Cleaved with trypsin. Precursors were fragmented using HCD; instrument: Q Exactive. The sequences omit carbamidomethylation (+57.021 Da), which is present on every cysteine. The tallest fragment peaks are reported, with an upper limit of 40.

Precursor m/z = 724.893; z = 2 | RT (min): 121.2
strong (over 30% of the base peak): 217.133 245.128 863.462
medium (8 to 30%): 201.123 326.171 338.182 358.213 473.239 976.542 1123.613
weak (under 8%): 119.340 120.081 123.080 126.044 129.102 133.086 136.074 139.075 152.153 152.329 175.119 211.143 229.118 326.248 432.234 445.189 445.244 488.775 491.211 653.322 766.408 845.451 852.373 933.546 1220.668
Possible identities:
1. DLPFLPLTVDYR, 99%
Modified residues: none
Formula: C69H105N15O19
Monoisotopic mass: 1447.7711 Da
Explained intensity: 89%
Bond coverage: 8 of 11
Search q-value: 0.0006
Annotated peaks: [(175.119, "y1"), (338.182, "y2"), (653.322, "y5"), (766.408, "y6"), (863.462, "y7"), (432.234, "y7^2"), (976.542, "y8"), (488.775, "y8^2"), (1123.613, "y9"), (1220.668, "y10"), (229.118, "b2"), (326.171, "b3"), (473.239, "b4"), (845.451, "y7-18"), (201.123, "a2"), (445.244, "a4"), (211.143, "int. LP"), (217.133, "int. PF-28"), (245.128, "int. PF"), (358.213, "int. LPF"), (120.081, "immonium F"), (136.074, "immonium Y")]